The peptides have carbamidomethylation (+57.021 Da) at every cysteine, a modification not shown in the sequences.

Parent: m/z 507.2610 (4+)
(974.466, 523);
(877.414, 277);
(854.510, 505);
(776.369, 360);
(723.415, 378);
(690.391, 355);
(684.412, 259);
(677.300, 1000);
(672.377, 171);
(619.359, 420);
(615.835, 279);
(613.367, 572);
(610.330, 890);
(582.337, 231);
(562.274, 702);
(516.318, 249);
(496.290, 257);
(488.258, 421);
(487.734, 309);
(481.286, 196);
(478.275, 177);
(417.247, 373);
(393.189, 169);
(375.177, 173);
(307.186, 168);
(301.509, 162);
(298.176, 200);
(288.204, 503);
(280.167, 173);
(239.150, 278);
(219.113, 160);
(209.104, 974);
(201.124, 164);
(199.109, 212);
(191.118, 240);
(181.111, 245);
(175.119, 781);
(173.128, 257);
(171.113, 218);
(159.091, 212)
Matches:
1) HAPSLLAFTNPTVN[Deamidated]SYHR, probability 0.99
Modifications: deamidation on N14 | Formula: C91H136N26O27 | Monoisotopic mass: 2025.0068 Da | Bonds covered: 10 of 17 | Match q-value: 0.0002 | Protein match: Glutamine synthetase (glnA, A0ABY6I4A8) | Protein positions: 303-320 | Organism: Streptomyces peucetius | Stretches of unproven order: H1-A2, P3-S4, F8-N10, S15-H17
Explained peaks:
  677.300 y5
  209.104 b2
  175.119 y1
  562.274 y4
  974.466 y8
  488.258 b5-H2O
  619.359 b6
  776.369 y6
  690.391 b7
  487.734 y8++
  877.414 y7
  173.128 int SL-CO
  181.111 a2
  191.118 int AF-CO
  171.113 int PT-CO
  199.109 int PT
  298.176 int PSL
  375.177 b4-H2O
  280.167 int PSL-H2O
  672.377 b7-H2O
  393.189 b4
  201.124 int SL
  219.113 int AF

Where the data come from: In terms of species, the sample is from Streptomyces peucetius subsp. caesius. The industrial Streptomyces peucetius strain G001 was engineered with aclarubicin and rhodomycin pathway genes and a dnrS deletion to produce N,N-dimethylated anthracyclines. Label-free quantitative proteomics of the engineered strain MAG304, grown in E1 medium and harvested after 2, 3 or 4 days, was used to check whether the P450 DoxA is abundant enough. Proteolysis: trypsin. Spectra from Q Exactive HF, fragmentation method HCD.